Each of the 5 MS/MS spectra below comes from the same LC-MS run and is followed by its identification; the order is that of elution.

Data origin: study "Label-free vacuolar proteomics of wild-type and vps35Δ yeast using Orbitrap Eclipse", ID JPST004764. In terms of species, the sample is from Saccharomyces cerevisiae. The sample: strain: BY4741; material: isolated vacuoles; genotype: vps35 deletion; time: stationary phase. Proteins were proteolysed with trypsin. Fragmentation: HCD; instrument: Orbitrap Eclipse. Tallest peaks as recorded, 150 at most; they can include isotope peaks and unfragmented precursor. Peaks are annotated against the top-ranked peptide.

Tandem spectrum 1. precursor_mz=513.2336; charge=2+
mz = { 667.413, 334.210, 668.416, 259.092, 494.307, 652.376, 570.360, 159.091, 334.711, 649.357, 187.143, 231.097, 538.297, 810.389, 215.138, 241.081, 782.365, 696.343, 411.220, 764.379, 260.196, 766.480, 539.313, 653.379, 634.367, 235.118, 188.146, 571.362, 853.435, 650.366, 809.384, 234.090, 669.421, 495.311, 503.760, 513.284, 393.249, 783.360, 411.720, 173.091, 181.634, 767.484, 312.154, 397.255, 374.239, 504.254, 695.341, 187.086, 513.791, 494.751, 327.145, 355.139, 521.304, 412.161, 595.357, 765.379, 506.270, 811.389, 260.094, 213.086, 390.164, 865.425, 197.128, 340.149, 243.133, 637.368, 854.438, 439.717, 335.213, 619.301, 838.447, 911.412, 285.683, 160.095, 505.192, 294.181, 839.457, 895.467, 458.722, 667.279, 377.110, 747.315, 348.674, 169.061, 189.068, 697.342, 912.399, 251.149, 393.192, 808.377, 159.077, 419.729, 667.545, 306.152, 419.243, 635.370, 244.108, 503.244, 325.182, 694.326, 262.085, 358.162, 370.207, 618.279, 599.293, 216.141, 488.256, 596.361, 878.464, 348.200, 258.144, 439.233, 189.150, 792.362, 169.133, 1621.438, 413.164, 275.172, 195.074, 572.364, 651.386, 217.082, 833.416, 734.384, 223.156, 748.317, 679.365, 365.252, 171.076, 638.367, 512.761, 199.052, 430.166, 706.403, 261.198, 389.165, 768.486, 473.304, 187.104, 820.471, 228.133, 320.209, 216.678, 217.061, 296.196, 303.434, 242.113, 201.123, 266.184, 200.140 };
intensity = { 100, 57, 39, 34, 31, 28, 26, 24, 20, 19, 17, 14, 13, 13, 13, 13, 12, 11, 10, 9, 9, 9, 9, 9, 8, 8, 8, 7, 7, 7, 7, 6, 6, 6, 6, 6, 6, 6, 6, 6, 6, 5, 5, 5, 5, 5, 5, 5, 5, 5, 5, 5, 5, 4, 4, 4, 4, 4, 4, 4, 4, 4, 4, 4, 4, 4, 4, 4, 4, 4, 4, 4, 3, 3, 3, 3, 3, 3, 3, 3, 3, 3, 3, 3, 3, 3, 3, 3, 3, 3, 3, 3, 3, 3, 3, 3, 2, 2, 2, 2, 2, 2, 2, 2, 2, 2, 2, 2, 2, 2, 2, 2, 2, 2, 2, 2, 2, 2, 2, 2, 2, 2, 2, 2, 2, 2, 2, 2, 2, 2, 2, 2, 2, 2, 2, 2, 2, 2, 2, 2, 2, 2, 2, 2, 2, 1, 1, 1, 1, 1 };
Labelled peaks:
y5	649.357
y6	764.379
y2	260.196
y5 isotope	650.366
a2	234.090
y6 isotope	765.379
y7	865.425
b3	377.110
y5++	325.182
b2	262.085
y2 isotope	261.198
Putative peptide: C[+57.0215]TDPYELK
Confidence: highly likely
Could also be: -
Mass error: -0.9 ppm
Probably co-isolated: EEVPPVVQK (2+, m/z 512.79): b2 259.092, y2 275.172, b3 358.162, y3 374.239, y4 473.304, y5 570.360, y6 667.413, y7 766.480, b8 878.464

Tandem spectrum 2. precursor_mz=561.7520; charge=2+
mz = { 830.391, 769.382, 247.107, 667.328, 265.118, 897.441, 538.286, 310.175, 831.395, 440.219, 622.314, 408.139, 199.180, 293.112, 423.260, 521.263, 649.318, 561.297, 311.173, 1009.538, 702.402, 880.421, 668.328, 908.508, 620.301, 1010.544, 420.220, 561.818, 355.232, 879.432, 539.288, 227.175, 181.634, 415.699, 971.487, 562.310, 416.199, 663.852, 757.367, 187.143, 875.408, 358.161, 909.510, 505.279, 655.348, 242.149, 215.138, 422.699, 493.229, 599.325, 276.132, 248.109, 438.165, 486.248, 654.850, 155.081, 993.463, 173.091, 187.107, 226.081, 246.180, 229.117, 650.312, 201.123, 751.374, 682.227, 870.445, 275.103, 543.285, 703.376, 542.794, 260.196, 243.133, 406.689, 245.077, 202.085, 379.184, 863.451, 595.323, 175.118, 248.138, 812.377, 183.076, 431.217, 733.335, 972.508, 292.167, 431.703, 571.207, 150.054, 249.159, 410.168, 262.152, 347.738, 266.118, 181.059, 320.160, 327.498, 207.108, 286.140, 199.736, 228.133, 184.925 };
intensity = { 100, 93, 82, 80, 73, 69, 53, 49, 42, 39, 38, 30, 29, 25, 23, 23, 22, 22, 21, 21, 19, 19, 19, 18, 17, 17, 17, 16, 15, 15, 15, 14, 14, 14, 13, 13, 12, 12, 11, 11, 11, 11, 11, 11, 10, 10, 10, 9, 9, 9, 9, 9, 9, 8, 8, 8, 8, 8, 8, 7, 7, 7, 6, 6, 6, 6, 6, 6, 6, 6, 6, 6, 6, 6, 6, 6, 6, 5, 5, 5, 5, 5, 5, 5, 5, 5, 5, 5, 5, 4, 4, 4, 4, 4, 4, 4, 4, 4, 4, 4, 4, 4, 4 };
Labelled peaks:
y6	830.391
y5	667.328
a2	265.118
y4	538.286
y2	310.175
y6 isotope	831.395
internal-YED	408.139
b2	293.112
y3	423.260
y4-NH3	521.263
y5-H2O	649.318
y5 isotope	668.328
y4 isotope	539.288
y6++	415.699
y6++ isotope	416.199
internal-EDI	358.161
b3-H2O	438.165
y7	993.463
b5-H2O	682.227
b2-H2O	275.103
y6-H2O++	406.689
y6-H2O	812.377
y2-H2O	292.167
a2 isotope	266.118
Putative peptide: EYYEDIYK
Confidence: almost certain
Could also be: -
Mass error: -2.0 ppm

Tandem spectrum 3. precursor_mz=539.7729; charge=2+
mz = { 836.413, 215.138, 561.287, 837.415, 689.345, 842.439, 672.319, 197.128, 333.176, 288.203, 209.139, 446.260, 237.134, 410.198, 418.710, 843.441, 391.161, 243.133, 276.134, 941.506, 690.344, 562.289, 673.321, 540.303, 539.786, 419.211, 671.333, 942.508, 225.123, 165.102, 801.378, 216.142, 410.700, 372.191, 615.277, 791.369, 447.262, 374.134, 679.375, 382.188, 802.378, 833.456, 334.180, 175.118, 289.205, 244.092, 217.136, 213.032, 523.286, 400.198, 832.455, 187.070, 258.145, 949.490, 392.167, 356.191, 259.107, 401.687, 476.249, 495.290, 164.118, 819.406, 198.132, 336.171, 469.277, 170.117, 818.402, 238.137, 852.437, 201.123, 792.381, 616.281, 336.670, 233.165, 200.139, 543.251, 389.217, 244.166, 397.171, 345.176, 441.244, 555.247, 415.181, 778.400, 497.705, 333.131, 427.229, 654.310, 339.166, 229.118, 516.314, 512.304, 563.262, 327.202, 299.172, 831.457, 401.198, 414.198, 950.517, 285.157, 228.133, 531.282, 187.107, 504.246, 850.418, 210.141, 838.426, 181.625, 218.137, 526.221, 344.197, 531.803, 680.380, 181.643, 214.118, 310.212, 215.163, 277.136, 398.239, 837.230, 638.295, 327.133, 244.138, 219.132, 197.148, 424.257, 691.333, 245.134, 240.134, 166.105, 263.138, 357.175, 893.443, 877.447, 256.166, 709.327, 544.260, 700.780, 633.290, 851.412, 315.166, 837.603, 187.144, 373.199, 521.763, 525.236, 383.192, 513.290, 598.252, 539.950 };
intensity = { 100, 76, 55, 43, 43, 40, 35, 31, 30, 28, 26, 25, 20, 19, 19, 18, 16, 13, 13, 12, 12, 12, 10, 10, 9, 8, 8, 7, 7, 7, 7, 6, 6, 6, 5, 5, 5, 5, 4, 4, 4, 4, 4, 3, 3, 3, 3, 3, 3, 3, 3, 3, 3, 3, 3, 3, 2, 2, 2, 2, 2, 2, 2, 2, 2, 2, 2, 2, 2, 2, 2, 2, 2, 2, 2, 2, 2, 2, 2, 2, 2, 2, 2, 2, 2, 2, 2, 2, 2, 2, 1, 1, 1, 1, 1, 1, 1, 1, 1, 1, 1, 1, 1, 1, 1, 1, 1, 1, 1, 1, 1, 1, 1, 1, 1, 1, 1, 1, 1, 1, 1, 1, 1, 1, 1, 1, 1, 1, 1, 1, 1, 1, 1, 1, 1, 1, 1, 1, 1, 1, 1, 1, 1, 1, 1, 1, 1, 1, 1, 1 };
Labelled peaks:
y7	836.413
a2	215.138
y5	561.287
y7 isotope	837.415
y6	689.345
y6-NH3	672.319
y3	333.176
y4	446.260
y7-NH3++	410.198
y7++	418.710
internal-FQD	391.161
b2	243.133
internal-FQ	276.134
y6 isotope	690.344
y5 isotope	562.289
y6-NH3 isotope	673.321
y7++ isotope	419.211
y6-H2O	671.333
b2-H2O	225.123
a2 isotope	216.142
y7-NH3++ isotope	410.700
b3-H2O	372.191
b5-H2O	615.277
y4 isotope	447.262
y3 isotope	334.180
internal-QD	244.092
internal-GE	187.070
y2-H2O	258.145
y8	949.490
internal-FQD isotope	392.167
y6-H2O++	336.171
y7-H2O	818.402
internal-DI-CO	201.123
b5-H2O isotope	616.281
internal-IFQ	389.217
y6++	345.176
internal-DIGE	415.181
internal-DI	229.118
internal-QDIG	414.198
internal-IFQD	504.246
y7 2nd isotope	838.426
internal-FQ isotope	277.136
b2 isotope	244.138
internal-QDI	357.175
b5	633.290
y3-H2O	315.166
Putative peptide: EIFQDIGEK
Confidence: almost certain
Could also be: -
Mass error: -2.8 ppm
Probably co-isolated: HVYYIDLR (2+, m/z 539.79): y1 175.118, b2 237.134, y2 288.203, b3 400.198, y4 516.314, b4 563.262, y5 679.375, b6 791.369, y6 842.439, y7 941.506

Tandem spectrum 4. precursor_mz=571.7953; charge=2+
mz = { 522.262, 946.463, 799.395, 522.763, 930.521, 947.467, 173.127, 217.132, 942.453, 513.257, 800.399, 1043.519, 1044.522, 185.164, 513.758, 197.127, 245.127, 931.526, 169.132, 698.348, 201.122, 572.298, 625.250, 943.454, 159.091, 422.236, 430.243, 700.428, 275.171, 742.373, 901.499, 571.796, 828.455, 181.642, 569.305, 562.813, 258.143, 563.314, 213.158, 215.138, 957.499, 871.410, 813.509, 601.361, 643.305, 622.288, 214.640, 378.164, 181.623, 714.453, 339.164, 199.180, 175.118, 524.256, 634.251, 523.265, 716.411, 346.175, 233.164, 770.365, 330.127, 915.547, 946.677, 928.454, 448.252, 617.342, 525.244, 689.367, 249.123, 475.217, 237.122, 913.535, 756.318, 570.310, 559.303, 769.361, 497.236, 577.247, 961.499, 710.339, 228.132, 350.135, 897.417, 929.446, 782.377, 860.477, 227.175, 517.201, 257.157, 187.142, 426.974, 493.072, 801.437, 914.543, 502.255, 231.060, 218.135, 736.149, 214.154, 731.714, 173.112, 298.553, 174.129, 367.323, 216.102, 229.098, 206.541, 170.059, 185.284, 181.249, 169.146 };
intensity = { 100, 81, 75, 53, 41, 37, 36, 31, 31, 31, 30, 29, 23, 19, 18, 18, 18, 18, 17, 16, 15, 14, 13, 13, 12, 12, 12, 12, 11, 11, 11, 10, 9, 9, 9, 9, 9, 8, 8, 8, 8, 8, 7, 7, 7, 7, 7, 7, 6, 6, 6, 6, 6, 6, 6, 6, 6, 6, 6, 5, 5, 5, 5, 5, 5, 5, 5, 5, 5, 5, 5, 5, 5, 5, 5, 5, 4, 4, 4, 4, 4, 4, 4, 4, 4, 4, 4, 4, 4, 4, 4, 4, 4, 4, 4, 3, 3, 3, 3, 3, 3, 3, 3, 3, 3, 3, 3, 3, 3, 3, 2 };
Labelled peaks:
y8++	522.262
y7	946.463
y6	799.395
y8++ isotope	522.763
y7 isotope	947.467
internal-PF-CO	217.132
y8-H2O++	513.257
y6 isotope	800.399
y8	1043.519
y8 isotope	1044.522
y8-H2O++ isotope	513.758
b2	197.127
internal-PF	245.127
a2	169.132
y5	698.348
prec++ isotope	572.298
y3	422.236
y2	275.171
prec++	571.796
y4	569.305
y2-NH3	258.143
internal-PFTEF	622.288
internal-FTE	378.164
y8++ 2nd isotope	523.265
internal-PFT	346.175
y7-H2O	928.454
internal-FT	249.123
internal-PFTE	475.217
y4 isotope	570.310
y2-H2O	257.157
internal-PF-CO isotope	218.135
Putative peptide: VPFTEFFQK
Confidence: almost certain
Could also be: -
Mass error: -4.2 ppm
Probably co-isolated: SLAEVDSFFK (2+, m/z 571.79): b2 201.122, y5 643.305, y6 742.373, y7 871.410, y8 942.453

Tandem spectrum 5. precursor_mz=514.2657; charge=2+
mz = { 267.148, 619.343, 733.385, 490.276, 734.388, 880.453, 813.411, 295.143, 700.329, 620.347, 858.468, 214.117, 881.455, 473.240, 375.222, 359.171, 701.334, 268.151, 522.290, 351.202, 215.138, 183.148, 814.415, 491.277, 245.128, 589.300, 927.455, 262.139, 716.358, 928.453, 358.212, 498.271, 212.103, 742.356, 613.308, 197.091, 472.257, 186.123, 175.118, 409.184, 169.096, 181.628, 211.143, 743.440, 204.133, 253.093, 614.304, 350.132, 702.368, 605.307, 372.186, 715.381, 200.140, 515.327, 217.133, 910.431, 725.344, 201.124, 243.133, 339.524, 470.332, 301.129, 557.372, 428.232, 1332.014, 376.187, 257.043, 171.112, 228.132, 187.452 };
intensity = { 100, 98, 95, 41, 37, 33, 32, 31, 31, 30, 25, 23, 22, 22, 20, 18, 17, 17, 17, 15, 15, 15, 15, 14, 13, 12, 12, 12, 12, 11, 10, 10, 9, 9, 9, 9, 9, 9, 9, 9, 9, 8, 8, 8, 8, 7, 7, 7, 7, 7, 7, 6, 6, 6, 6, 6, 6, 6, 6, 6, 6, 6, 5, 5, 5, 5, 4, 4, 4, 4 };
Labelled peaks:
a2	267.148
y5	619.343
y6	733.385
y6 isotope	734.388
y7	880.453
b2	295.143
y5 isotope	620.347
y7 isotope	881.455
internal-PFID	473.240
y3	375.222
internal-FNP	359.171
a2 isotope	268.151
y4	522.290
internal-PF	245.128
y2	262.139
y6-NH3	716.358
internal-PFI	358.212
internal-NP	212.103
internal-NPFI	472.257
b3	409.184
y6-H2O	715.381
internal-PF-CO	217.133
internal-FID	376.187
Putative peptide: FFNPFIDK
Confidence: almost certain
Could also be: -
Mass error: -0.6 ppm